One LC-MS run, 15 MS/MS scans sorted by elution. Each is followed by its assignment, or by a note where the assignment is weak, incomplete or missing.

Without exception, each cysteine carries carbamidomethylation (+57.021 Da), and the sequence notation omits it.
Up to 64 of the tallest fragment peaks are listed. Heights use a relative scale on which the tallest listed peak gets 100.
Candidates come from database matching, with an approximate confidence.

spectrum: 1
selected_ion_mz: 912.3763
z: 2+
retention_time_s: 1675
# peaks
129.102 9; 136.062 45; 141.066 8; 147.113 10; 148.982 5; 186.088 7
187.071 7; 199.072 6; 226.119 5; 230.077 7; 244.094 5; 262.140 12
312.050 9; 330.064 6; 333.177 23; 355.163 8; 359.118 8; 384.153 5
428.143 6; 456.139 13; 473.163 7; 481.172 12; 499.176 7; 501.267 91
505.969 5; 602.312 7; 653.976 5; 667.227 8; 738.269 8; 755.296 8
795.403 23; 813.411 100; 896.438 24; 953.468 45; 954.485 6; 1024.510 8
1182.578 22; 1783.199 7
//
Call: ADGDNAGTAGT(ph)PGGTPAADK - 99%
Theoretical neutral mass: 1822.7371 Da
Neutral mass: 1822.738 Da
What each peak is: y1 at 147.11; y2 at 262.14; y3 at 333.18; y5 at 501.27; y6 at 602.31; y9 at 813.41; b2 at 187.07; b3 at 244.09; b4 at 359.12; b5 at 473.16; y1-H2O at 129.10; y9-H2O at 795.40; y10-H3PO4 at 896.44; y11-H3PO4 at 953.47; y12-H3PO4 at 1024.51; y14-H3PO4 at 1182.58; b5-NH3 at 456.14; b9-H2O at 755.30; int NA at 186.09; int DN at 230.08; int PAAD at 355.16

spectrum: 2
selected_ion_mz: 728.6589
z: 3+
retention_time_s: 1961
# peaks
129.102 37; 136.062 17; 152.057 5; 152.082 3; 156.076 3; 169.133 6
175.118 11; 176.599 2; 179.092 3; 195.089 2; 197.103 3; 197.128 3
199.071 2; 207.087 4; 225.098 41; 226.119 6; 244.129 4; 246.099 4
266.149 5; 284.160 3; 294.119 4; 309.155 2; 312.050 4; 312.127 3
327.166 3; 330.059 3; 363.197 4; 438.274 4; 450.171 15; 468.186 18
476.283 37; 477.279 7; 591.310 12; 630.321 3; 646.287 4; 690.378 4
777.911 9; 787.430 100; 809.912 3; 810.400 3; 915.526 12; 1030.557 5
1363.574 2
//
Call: HSSSS(ph)PVSGTM(ox)DKPVDLSTR - 65%; else HSSS(ph)SPVSGTM(ox)DKPVDLSTR - 30%
Positional isomers that this scan does not fully resolve.
Neutral mass: 2182.955 Da
What each peak is, assuming the first: y1 at 175.12; y3 at 363.20; y4 at 476.28; y5 at 591.31; y6 at 690.38; y7 at 787.43; y8 at 915.53; y9 at 1030.56; y15²⁺ at 809.91; b2 at 225.10; b3 at 312.13; y15-CH4SO²⁺ at 777.91; b2-H2O at 207.09; b3-H2O at 294.12; b5-H3PO4 at 468.19; a2 at 197.10; int PV-CO at 169.13; int PV at 197.13; int DK at 244.13; int PVS-H2O at 266.15; int PVS at 284.16

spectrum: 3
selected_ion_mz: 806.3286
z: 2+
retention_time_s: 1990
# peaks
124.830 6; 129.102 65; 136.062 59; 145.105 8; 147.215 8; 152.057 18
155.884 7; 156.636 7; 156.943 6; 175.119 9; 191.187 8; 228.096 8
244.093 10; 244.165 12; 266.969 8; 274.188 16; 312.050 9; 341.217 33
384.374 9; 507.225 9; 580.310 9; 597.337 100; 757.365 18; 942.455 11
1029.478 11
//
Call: ASS(ph)AGESNACPPEVR - 55%; else AS(ph)SAGESNACPPEVR - 35%; else ASSAGES(ph)NACPPEVR - 10%
Positional isomers that this scan does not fully resolve.
Neutral mass: 1610.643 Da
What each peak is, assuming the first: y1 at 175.12; y2 at 274.19; y5 at 597.34; y6 at 757.37; y8 at 942.46; y9 at 1029.48; y5-NH3 at 580.31; b3-H3PO4 at 228.10

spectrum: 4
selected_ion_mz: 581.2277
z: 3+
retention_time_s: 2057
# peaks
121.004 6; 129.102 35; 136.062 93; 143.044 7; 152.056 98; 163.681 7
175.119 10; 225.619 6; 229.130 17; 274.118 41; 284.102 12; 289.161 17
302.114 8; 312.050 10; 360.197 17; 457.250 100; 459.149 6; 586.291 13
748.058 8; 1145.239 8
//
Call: DWDKES(ph)EGEEPAGGR - 90%
Theoretical neutral mass: 1740.6628 Da
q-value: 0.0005
Neutral mass: 1740.661 Da
What each peak is: y1 at 175.12; y3 at 289.16; y4 at 360.20; y5 at 457.25; y5²⁺ at 229.13; y6 at 586.29; b2 at 302.11; b2-H2O at 284.10; a2 at 274.12

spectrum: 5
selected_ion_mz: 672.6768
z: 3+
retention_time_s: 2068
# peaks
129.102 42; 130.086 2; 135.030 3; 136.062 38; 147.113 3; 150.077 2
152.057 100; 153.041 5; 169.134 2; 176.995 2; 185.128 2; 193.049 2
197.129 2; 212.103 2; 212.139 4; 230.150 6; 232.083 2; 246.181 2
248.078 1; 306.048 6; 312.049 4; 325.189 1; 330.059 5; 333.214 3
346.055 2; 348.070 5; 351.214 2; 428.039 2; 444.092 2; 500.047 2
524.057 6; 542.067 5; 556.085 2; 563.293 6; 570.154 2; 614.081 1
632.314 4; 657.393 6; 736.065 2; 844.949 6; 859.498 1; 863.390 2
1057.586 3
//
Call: TKPPRPDS(ph)PTTTPNISVK - 85%; else none of these - 15%
Theoretical neutral mass: 2015.0089 Da
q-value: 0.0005
Neutral mass: 2015.009 Da
What each peak is: y1 at 147.11; y2 at 246.18; y3 at 333.21; y6 at 657.39; y10 at 1057.59; b2 at 230.15; y1-H2O at 129.10; y1-NH3 at 130.09; y16-H3PO4²⁺ at 844.95; b2-H2O at 212.14

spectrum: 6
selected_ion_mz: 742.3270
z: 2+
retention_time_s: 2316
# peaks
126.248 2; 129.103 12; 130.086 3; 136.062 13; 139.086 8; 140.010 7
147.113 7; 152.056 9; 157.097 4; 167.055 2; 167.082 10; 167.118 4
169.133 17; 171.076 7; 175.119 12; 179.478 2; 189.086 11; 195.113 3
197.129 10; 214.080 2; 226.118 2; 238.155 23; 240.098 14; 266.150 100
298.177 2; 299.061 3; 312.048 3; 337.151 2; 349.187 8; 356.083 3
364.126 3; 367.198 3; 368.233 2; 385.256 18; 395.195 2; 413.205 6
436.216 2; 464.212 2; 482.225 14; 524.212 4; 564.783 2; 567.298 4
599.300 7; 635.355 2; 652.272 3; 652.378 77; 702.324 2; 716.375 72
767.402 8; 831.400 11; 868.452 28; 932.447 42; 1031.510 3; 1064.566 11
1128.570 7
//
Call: STS(ph)PVTDPSM(ox)PIR - 98%
Theoretical neutral mass: 1482.6426 Da
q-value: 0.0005
Neutral mass: 1482.639 Da
What each peak is: y1 at 175.12; y3 at 385.26; y6 at 716.38; y7 at 831.40; y8 at 932.45; y9 at 1031.51; y10 at 1128.57; y10²⁺ at 564.78; b2 at 189.09; b3 at 356.08; y3-NH3 at 368.23; y6-CH4SO at 652.38; y7-CH4SO at 767.40; y8-CH4SO at 868.45; y10-CH4SO at 1064.57; y11-H3PO4²⁺ at 599.30; b2-H2O at 171.08; int PVT at 298.18; int S(ph)PV at 364.13; int PVTD at 413.21

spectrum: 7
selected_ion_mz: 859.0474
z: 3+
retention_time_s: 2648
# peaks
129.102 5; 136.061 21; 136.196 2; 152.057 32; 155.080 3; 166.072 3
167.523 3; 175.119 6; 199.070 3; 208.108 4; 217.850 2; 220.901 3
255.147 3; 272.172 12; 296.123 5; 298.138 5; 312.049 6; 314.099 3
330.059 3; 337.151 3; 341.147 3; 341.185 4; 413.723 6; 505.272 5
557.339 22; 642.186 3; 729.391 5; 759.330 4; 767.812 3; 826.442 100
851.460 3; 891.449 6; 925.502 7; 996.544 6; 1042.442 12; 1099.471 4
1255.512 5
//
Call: DSEAAERGPEGSS(ph)PEAVPGDATIPR - 70%; else DSEAAERGPEGS(ph)SPEAVPGDATIPR - 15%
Positional isomers that this scan does not fully resolve.
Neutral mass: 2574.120 Da
What each peak is, assuming the first: y1 at 175.12; y2 at 272.17; y5 at 557.34; y7 at 729.39; y8 at 826.44; y8²⁺ at 413.72; y9 at 925.50; y10 at 996.54; b7 at 759.33; b10 at 1042.44; b11 at 1099.47; y2-NH3 at 255.15; b3-H2O at 314.10; b13-H3PO4 at 1255.51; int GP at 155.08; int PEA at 298.14; int GPEG at 341.15

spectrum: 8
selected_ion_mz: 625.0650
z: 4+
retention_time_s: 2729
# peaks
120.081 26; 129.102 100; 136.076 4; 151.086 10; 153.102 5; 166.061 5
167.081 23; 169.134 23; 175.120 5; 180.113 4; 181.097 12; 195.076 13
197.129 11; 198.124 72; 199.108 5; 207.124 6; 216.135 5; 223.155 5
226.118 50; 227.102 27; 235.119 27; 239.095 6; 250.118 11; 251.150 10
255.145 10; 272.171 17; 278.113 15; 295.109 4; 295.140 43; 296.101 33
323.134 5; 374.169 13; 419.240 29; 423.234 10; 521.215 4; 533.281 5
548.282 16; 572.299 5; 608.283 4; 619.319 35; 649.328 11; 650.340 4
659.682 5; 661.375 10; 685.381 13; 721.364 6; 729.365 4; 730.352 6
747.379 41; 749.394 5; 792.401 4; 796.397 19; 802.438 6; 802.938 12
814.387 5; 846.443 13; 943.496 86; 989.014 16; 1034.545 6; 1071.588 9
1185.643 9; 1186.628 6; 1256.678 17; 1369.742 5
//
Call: KS(ph)PQPEFPHLANKPVQAEFPR - 99%
Theoretical neutral mass: 2496.2315 Da
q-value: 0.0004
Neutral mass: 2496.231 Da
What each peak is: y1 at 175.12; y2 at 272.17; y3 at 419.24; y4 at 548.28; y5 at 619.32; y6 at 747.38; y7 at 846.44; y8 at 943.50; y9 at 1071.59; y10 at 1185.64; y11 at 1256.68; y12 at 1369.74; y12²⁺ at 685.38; y14²⁺ at 802.44; y17²⁺ at 989.01; y17³⁺ at 659.68; b2 at 296.10; b4 at 521.22; y2-NH3 at 255.15; y6-H2O at 729.37; y6-NH3 at 730.35; b2-H3PO4 at 198.12; b4-H3PO4 at 423.23; b6-H3PO4 at 649.33; b7-H3PO4 at 796.40; b10-H3PO4²⁺ at 572.30; int PV-CO at 169.13; int PV at 197.13; int PE-CO at 199.11; int PH-CO at 207.12; int HL-CO at 223.16; int PQ at 226.12; int PE at 227.10; int PH at 235.12; int HL at 251.15; int PEF at 374.17; int PHLAN at 533.28; int PEFPH at 608.28; int PHLANK at 661.38; int PEFPHL at 721.36; immonium F at 120.08

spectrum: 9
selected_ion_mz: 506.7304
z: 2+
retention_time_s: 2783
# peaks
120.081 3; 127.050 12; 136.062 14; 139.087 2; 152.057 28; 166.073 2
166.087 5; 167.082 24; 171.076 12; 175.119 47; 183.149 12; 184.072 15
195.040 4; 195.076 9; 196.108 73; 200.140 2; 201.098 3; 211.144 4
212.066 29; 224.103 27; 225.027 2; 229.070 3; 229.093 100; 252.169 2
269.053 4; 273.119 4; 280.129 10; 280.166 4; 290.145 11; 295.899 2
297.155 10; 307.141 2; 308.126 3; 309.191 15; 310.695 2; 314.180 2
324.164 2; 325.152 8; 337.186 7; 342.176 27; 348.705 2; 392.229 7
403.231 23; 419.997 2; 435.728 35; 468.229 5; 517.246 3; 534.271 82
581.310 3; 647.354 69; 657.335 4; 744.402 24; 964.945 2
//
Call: TS(ph)PLMLDR - 85%; else T(ph)SPLMLDR - 15%
Positional isomers that this scan does not fully resolve.
Theoretical neutral mass: 1011.4460 Da
Neutral mass: 1011.446 Da
What each peak is, assuming the first: y1 at 175.12; y2 at 290.15; y3 at 403.23; y4 at 534.27; y5 at 647.35; y6 at 744.40; b2 at 269.05; y2-NH3 at 273.12; y4-NH3 at 517.25; b2-H3PO4 at 171.08

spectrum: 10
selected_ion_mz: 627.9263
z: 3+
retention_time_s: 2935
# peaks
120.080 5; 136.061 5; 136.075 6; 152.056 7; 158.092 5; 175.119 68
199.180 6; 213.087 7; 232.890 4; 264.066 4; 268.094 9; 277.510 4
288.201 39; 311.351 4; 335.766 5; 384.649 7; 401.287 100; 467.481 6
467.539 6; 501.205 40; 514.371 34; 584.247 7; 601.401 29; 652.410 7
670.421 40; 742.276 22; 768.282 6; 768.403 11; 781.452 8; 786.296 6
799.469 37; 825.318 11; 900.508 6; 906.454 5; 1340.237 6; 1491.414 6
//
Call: DRGGDTS(ph)DTES(ph)SIIIR - 70%; else DRGGDT(ph)SDTES(ph)SIIIR - 25%
Positional isomers that this scan does not fully resolve.
Neutral mass: 1880.757 Da
What each peak is, assuming the first: y1 at 175.12; y2 at 288.20; y3 at 401.29; y4 at 514.37; y5 at 601.40; y6 at 768.40; b5 at 501.21; y1-NH3 at 158.09; y6-H3PO4 at 670.42; y7-H3PO4 at 799.47; y8-H3PO4 at 900.51; b6-H2O at 584.25; b8-H3PO4 at 786.30

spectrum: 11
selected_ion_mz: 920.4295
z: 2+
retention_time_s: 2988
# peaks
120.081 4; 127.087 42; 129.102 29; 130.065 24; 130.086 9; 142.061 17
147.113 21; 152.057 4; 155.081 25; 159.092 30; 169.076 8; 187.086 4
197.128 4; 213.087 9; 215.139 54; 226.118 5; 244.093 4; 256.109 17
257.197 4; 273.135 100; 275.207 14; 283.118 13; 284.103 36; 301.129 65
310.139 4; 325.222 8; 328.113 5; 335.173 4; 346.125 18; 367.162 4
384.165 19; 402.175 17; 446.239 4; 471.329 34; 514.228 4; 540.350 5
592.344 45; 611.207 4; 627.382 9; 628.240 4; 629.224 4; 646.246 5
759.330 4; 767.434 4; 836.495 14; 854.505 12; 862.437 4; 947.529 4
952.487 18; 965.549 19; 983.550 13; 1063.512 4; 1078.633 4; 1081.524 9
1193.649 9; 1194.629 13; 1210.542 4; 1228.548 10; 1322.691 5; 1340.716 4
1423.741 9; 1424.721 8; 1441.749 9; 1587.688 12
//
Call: NWTEDIEGGISS(ph)PVKK - 90%; else NWTEDIEGGIS(ph)SPVKK - 5%
Positional isomers that this scan does not fully resolve.
Theoretical neutral mass: 1838.8452 Da
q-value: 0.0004
Neutral mass: 1838.844 Da
What each peak is, assuming the first: y1 at 147.11; y2 at 275.21; y4 at 471.33; y9 at 952.49; y10 at 1081.52; b2 at 301.13; b3 at 402.18; b5 at 646.25; b6 at 759.33; y1-H2O at 129.10; y1-NH3 at 130.09; y2-H2O at 257.20; y5-H3PO4 at 540.35; y6-H3PO4 at 627.38; y9-H3PO4 at 854.51; y10-H3PO4 at 983.55; y10-H2O at 1063.51; y13-H3PO4 at 1340.72; y14-H3PO4 at 1441.75; b2-H2O at 283.12; b2-NH3 at 284.10; b3-H2O at 384.17; b5-H2O at 628.24; b5-NH3 at 629.22; a2 at 273.14; int PV at 197.13; int EGG at 244.09; int PVK at 325.22; int TED-H2O at 328.11; int TED at 346.13; immonium W at 159.09

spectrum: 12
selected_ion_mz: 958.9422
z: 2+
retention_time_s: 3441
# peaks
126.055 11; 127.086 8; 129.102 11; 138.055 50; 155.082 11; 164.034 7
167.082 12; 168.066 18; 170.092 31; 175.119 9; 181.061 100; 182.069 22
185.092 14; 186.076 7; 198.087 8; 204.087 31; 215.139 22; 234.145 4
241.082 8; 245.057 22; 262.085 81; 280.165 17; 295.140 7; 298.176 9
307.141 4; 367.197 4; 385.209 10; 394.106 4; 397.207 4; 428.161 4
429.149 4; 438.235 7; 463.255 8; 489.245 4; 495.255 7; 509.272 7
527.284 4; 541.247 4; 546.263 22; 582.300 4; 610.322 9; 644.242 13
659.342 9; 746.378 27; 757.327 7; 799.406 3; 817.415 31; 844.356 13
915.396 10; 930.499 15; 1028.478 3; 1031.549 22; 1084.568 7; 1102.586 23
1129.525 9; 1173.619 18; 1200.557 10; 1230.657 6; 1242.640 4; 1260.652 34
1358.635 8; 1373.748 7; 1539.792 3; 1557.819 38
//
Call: NM(ox)PSLSAATLASLGGTSS(ph)R - 45%; else NM(ox)PSLSAATLASLGGTS(ph)SR - 45%; else NM(ox)PSLSAATLASLGGT(ph)SSR - 5%
Positional isomers that this scan does not fully resolve.
Neutral mass: 1915.870 Da
What each peak is, assuming the first: y1 at 175.12; y3 at 429.15; y6 at 644.24; y7 at 757.33; y8 at 844.36; y9 at 915.40; y10 at 1028.48; y11 at 1129.53; y12 at 1200.56; y14 at 1358.64; b2 at 262.09; y5-H3PO4 at 489.25; y6-H3PO4 at 546.26; y7-H3PO4 at 659.34; y8-H3PO4 at 746.38; y9-H3PO4 at 817.42; y10-H3PO4 at 930.50; y11-H3PO4 at 1031.55; y12-H3PO4 at 1102.59; y13-H3PO4 at 1173.62; y14-H3PO4 at 1260.65; y15-H3PO4 at 1373.75; y17-H3PO4 at 1557.82; b2-CH4SO at 198.09; b2-NH3 at 245.06; b3-CH4SO at 295.14; b4-H2O at 428.16; b5-CH4SO at 495.26; b5-H2O at 541.25; int PS-H2O at 167.08; int PS at 185.09; int TL at 215.14; int PSL-H2O at 280.17; int PSL at 298.18; int PSLS at 385.21; int PSLSAA at 527.28

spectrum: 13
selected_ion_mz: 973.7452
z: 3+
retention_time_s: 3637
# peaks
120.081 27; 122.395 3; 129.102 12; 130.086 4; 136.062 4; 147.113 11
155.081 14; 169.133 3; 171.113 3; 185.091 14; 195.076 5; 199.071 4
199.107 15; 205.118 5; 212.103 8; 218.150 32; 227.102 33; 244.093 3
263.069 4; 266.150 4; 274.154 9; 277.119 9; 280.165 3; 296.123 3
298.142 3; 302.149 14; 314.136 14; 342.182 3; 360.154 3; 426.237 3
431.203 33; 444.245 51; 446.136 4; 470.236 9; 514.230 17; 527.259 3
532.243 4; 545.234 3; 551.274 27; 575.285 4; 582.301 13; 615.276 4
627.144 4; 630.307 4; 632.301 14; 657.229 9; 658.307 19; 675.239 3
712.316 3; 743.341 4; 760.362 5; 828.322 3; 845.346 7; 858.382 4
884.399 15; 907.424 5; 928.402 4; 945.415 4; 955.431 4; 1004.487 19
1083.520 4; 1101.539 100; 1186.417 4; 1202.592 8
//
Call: M(ox)DS(ph)NTQGIENPGFETTPPFQGMPEAK - 90%; else M(ox)DSNT(ph)QGIENPGFETTPPFQGMPEAK - 5%
Positional isomers that this scan does not fully resolve.
Theoretical neutral mass: 2918.2140 Da
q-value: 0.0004
Neutral mass: 2918.214 Da
What each peak is, assuming the first: y1 at 147.11; y2 at 218.15; y4 at 444.25; y5 at 575.29; y6 at 632.30; y7 at 760.36; y9 at 1004.49; y10 at 1101.54; y10²⁺ at 551.27; y11 at 1202.59; b2 at 263.07; b10 at 1186.42; y1-H2O at 129.10; y1-NH3 at 130.09; y4-H2O at 426.24; y6-NH3 at 615.28; y7-NH3 at 743.34; y10-H2O at 1083.52; b2-CH4SO at 199.07; b4-H3PO4 at 446.14; b5-H2O at 627.14; b6-H3PO4 at 675.24; b8-H3PO4 at 845.35; int PG at 155.08; int GI at 171.11; int TP at 199.11; int NP at 212.10; int PE at 227.10; int EN at 244.09; int FE at 277.12; int PEA at 298.14; int PGF at 302.15; int PPF at 342.18; int PPFQ at 470.24; int PPFQG at 527.26; int PGFET at 532.24; immonium F at 120.08

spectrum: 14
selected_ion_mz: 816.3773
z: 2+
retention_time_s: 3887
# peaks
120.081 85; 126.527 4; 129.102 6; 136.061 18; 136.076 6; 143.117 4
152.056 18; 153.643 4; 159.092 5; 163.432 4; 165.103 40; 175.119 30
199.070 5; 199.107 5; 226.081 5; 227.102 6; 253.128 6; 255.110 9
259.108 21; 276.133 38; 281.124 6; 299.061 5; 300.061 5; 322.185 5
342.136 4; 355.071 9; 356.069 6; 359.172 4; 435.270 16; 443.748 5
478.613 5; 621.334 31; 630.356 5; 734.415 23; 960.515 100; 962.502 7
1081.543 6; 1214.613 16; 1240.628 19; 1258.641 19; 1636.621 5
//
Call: FQTS(ph)QPELGELFR - 50%; else FQT(ph)SQPELGELFR - 50%
Positional isomers that this scan does not fully resolve.
Neutral mass: 1630.740 Da
What each peak is, assuming the first: y1 at 175.12; y2 at 322.19; y3 at 435.27; y5 at 621.33; y6 at 734.42; y8 at 960.52; b2 at 276.13; y11-H3PO4 at 1258.64; b2-NH3 at 259.11; b3-H2O at 359.17; int PE-CO at 199.11; int PE at 227.10; immonium F at 120.08

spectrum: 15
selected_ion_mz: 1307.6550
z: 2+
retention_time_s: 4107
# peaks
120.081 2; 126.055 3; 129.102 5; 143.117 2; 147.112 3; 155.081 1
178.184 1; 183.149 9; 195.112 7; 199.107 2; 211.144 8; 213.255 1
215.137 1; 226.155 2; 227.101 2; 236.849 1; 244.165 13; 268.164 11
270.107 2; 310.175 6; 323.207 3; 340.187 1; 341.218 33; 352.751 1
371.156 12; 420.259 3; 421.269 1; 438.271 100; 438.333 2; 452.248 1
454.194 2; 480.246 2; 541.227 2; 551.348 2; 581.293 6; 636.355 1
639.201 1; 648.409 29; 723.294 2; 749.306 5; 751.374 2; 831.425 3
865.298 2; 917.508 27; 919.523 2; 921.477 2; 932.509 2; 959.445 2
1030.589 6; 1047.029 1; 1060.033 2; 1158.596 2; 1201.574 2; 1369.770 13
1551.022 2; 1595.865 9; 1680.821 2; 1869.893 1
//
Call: GIPLPTGDTS(ph)PEPELLPGDPLPPPK - 75%; else GIPLPTGDT(ph)SPEPELLPGDPLPPPK - 10%; else none of these - 15%
Positional isomers that this scan does not fully resolve.
Neutral mass: 2613.295 Da
What each peak is, assuming the first: y1 at 147.11; y2 at 244.17; y3 at 341.22; y4 at 438.27; y6 at 648.41; y9 at 917.51; y10 at 1030.59; y13 at 1369.77; y15 at 1595.87; b3 at 268.16; y1-H2O at 129.10; y2-H2O at 226.16; y3-H2O at 323.21; y4-H2O at 420.26; a2 at 143.12; int PG at 155.08; int IP-CO at 183.15; int PP at 195.11; int PT at 199.11; int IP at 211.14; int PE at 227.10; int PGD at 270.11; int PEL at 340.19; int PTGD at 371.16; int PGDPL at 480.25; int PLPTGD at 581.29; int PTGDTS(ph) at 639.20

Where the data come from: Organism(s): Mus musculus. The study tests whether the sulforaphane complex SFX-01 inhibits hyperactive Shp2 in a Ptpn11 D61G mouse model of Noonan syndrome. For phosphoproteomics, CD11b+ myeloid bone marrow cells from wild-type or Ptpn11 D61G heterozygous mice were treated with PBS or 10 µM SFX-01 for 2 h, and their phosphopeptides were profiled. CD11b+ bone marrow cells lysed in 8 M urea with phosphatase inhibitors; 110 µg protein trypsin-digested; desalting and TiO2 phosphopeptide enrichment on AssayMAP Bravo; nanoLC (60 min gradient) on Q Exactive Plus, data-dependent top15. Experimental condition: material: CD11b+ myeloid bone marrow cells; genotype: Ptpn11 D61G heterozygous; time: 2 h; medium: serum-free medium; extract: TiO2-enriched phosphopeptides. Proteolysis was carried out with trypsin.